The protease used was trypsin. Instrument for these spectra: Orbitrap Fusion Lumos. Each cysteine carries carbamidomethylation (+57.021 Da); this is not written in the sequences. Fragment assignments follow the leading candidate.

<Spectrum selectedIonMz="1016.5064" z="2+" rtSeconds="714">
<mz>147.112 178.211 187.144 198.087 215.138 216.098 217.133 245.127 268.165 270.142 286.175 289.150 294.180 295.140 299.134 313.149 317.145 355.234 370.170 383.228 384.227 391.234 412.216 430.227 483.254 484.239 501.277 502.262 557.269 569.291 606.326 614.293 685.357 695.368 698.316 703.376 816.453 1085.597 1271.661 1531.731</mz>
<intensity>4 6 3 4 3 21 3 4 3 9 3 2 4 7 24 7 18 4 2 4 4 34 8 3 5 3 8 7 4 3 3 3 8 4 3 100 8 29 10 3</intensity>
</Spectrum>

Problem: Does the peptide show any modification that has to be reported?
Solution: No, nothing to report.

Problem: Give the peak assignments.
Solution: 147.112 = y1, 294.180 = y2, 391.234 = y3, 606.326 = y5, 703.376 = y6, 816.453 = y7, 1085.597 = y10, 1271.661 = y12, 1531.731 = y14, 216.098 = b2, 317.145 = b3, 430.227 = b4, 502.262 = y4-NH3, 198.087 = b2-H2O, 299.134 = b3-H2O, 412.216 = b4-H2O, 483.254 = b5-H2O, 484.239 = b5-NH3, 614.293 = b6-H2O, 289.150 = a3, 187.144 = internal TI-CO, 215.138 = internal TI, 217.133 = internal PF-CO, 245.127 = internal PF, 268.165 = internal TIA-H2O, 270.142 = internal PTA, 286.175 = internal TIA, 295.140 = internal PSQ-H2O, 313.149 = internal PSQ, 383.228 = internal PTAI, 557.269 = internal PSQPF

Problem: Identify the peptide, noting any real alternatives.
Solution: TNTIAMEGEPTAIPSQPFK 0.99

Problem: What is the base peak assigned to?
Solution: m/z: 703.376 | Ion: y6 | Description: the last 6 residues (PSQPFK), charge 1+